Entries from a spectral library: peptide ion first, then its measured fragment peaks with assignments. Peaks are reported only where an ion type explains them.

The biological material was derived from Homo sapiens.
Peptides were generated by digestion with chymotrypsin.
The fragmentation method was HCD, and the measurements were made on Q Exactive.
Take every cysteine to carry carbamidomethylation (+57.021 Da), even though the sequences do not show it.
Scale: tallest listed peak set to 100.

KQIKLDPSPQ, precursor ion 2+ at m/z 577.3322
130.05 2 = y1-NH3 / 147.08 12 = y1 / 185.09 3 = int(PS) / 226.12 2 = y2-H2O / 227.10 6 = y2-NH3 /
239.15 3 = b2-H2O / 240.13 4 = b2-NH3 / 244.13 100 = y2 / 257.16 2 = b2 / 331.16 4 = y3 /
352.23 2 = b3-H2O / 370.25 5 = b3 / 412.26 2 = b7^2+ / 428.21 9 = y4 / 455.77 3 = b8^2+ /
498.34 3 = b4 / 504.30 3 = b9^2+ / 543.24 2 = y5 / 568.33 4 = prec-H2O^2+ / 568.83 4 = prec-H2O^2+ 13C /
593.41 3 = b5-H2O / 611.42 4 = b5 / 708.44 2 = b6-H2O / 726.45 17 = b6 / 784.42 4 = y7 /
823.51 2 = b7 / 892.53 9 = b8-H2O / 897.50 7 = y8 / 910.54 27 = b8 / 1008.54 3 = y9-NH3 /
1025.56 5 = y9
Assignment confidence: 99%

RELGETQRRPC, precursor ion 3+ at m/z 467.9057
179.05 14 = y1 / 276.10 39 = y2 / 286.15 11 = b2 / 382.21 10 = b3-NH3 / 399.23 19 = b3 /
409.21 77 = y6^2+ / 439.23 8 = b4-NH3 / 456.26 25 = b4 / 461.90 26 = prec-H2O^3+ / 462.23 100 = prec-NH3^3+ /
555.29 18 = b9-NH3^2+ / 557.31 26 = a5 / 558.78 30 = y9^2+ / 563.81 16 = b9^2+ / 571.28 32 = y4-NH3 /
585.30 69 = b5 / 623.30 22 = y10^2+ / 686.34 10 = b6 / 699.33 15 = y5-NH3 / 800.38 12 = y6-NH3
Assignment confidence: 99%

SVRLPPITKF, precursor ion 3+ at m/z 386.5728
120.08 14 = imm(F) / 159.11 13 = a2 / 166.09 6 = y1 / 172.11 6 = b3^2+ / 183.15 9 = int(LP-CO) /
187.11 5 = b2 / 211.14 14 = int(LP) / 212.14 9 = int(TK-H2O) / 228.65 12 = b4^2+ / 230.15 44 = int(TK) /
268.17 5 = b5-H2O^2+ / 277.18 68 = b5^2+ / 294.18 26 = y2 / 303.18 6 = y5^2+ / 312.19 9 = int(PIT) /
316.70 3 = b6-H2O^2+ / 325.70 15 = b6^2+ / 343.21 51 = b3 / 351.71 4 = y6^2+ / 377.22 3 = y3-H2O /
395.23 30 = y3 / 428.30 28 = a4 / 438.28 4 = b4-H2O / 456.29 100 = b4 / 490.30 3 = y4-H2O /
508.31 17 = y4 / 553.35 4 = b5 / 587.36 3 = y5-H2O / 605.37 35 = y5
Assignment confidence: 99%

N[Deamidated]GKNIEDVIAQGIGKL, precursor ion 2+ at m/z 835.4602
186.12 94 = int(GK) / 228.13 8 = int(NI) / 257.12 7 = int(AQG) / 260.20 29 = y2 / 283.14 48 = b3-H2O /
299.21 7 = y3-H2O / 301.15 24 = b3 / 317.22 71 = y3 / 356.23 8 = int(KNI) / 397.18 11 = b4-H2O /
398.17 19 = b4-NH3 / 415.19 55 = b4 / 430.30 12 = y4 / 487.32 65 = y5 / 500.28 9 = a5 /
511.25 18 = b5-NH3 / 528.28 49 = b5 / 598.36 21 = y6-NH3 / 615.38 19 = y6 / 640.30 9 = b6-NH3 /
657.32 29 = b6 / 686.42 90 = y7 / 749.43 12 = y14^2+ / 772.35 22 = b7 / 777.95 33 = y15^2+ /
799.50 51 = y8 / 826.45 38 = prec-H2O^2+ / 826.95 81 = prec-NH3^2+ / 853.41 9 = b8-H2O / 854.39 12 = b8-NH3 /
871.41 31 = b8 / 898.57 28 = y9 / 966.50 9 = b9-H2O / 984.50 46 = b9 / 1013.60 46 = y10 /
1055.53 20 = b10 / 1124.63 13 = y11-H2O / 1142.64 100 = y11 / 1183.60 19 = b11 / 1223.60 7 = b12-NH3 /
1240.63 18 = b12 / 1255.73 52 = y12 / 1352.74 9 = y13-NH3 / 1353.70 36 = b13 / 1369.77 72 = y13 /
1410.72 11 = b14
Assignment confidence: 99%

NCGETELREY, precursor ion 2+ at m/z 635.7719
136.08 8 = imm(Y) / 218.06 4 = int(CG) / 247.09 11 = a2 / 258.05 8 = b2-NH3 / 275.08 42 = b2 /
293.11 6 = y2-H2O / 315.08 3 = b3-NH3 / 332.10 7 = b3 / 347.10 7 = int(CGE) / 461.15 4 = b4 /
467.22 17 = y3 / 569.75 4 = y9-H2O^2+ / 580.31 32 = y4 / 691.34 3 = y5-H2O / 709.35 24 = y5 /
810.40 51 = y6 / 921.43 5 = y7-H2O / 939.44 18 = y7 / 960.42 3 = b8 / 978.45 8 = y8-H2O /
996.46 100 = y8 / 1156.49 4 = y9
Assignment confidence: 99%